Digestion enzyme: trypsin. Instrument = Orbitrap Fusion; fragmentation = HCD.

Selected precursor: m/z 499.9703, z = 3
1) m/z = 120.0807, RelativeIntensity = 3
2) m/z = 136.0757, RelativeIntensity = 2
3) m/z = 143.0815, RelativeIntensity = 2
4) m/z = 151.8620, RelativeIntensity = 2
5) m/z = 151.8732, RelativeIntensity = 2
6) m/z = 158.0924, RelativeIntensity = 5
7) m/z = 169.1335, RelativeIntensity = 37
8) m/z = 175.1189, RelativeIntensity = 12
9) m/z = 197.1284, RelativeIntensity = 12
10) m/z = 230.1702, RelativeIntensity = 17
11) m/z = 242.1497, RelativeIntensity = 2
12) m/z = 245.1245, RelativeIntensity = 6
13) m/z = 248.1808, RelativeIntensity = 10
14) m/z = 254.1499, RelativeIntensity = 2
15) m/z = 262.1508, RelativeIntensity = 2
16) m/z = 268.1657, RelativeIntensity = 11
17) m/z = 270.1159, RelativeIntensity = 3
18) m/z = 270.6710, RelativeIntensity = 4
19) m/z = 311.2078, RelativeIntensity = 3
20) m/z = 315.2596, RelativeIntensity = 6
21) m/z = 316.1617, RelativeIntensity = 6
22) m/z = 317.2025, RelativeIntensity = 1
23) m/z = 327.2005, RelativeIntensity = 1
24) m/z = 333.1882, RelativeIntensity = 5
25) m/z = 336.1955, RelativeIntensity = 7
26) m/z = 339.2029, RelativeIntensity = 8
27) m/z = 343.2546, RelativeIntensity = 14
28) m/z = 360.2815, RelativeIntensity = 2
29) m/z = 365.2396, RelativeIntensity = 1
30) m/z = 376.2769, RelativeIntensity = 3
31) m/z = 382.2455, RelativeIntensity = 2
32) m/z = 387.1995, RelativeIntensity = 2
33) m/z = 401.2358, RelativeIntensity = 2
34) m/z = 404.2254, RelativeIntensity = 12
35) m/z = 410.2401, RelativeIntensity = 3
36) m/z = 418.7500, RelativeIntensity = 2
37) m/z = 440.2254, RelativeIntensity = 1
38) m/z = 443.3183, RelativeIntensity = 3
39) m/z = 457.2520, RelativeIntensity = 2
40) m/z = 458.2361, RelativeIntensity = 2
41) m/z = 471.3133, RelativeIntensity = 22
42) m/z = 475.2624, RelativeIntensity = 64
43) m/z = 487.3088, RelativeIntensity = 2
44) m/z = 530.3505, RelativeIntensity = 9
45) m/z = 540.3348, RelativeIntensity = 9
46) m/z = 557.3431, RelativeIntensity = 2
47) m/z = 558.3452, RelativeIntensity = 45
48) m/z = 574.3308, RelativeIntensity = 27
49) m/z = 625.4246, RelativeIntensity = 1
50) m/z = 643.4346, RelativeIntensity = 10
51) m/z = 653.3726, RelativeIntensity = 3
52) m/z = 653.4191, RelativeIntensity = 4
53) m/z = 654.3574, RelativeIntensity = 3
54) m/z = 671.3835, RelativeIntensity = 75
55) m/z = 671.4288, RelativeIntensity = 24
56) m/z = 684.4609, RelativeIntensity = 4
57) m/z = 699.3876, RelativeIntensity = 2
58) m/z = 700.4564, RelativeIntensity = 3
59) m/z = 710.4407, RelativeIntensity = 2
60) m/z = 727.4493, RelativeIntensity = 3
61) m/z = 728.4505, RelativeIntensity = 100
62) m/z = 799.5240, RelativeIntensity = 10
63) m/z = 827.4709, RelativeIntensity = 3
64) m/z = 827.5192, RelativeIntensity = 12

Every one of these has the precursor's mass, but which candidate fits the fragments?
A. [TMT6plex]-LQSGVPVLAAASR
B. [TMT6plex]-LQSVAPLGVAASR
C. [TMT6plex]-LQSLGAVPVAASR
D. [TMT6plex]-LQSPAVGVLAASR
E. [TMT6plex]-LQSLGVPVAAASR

Option E: [TMT6plex]-LQSLGVPVAAASR.

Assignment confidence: secure, 99%
Fragment assignments: 175.1189 y1+, 262.1508 y2+, 333.1882 y3+, 404.2254 y4+, 475.2624 y5+, 574.3308 y6+, 671.3835 y7+, 336.1955 y7++, 827.4709 y9+, 343.2546 b1+, 471.3133 b2+, 558.3452 b3+, 671.4288 b4+, 728.4505 b5+, 827.5192 b6+, 158.0924 y1-NH3+, 245.1245 y2-NH3+, 316.1617 y3-NH3+, 387.1995 y4-NH3+, 457.2520 y5-H2O+, 458.2361 y5-NH3+, 653.3726 y7-H2O+, 654.3574 y7-NH3+, 540.3348 b3-H2O+, 653.4191 b4-H2O+, 710.4407 b5-H2O+, 315.2596 a1+, 443.3183 a2+, 530.3505 a3+, 643.4346 a4+, 700.4564 a5+, 799.5240 a6+, 143.0815 AA internal, 169.1335 VP-CO internal, 197.1284 VP internal, 242.1497 VAA internal, 254.1499 GVP internal, 268.1657 PVA internal, 339.2029 PVAA internal, 410.2401 PVAAA internal, 230.1702 tag ion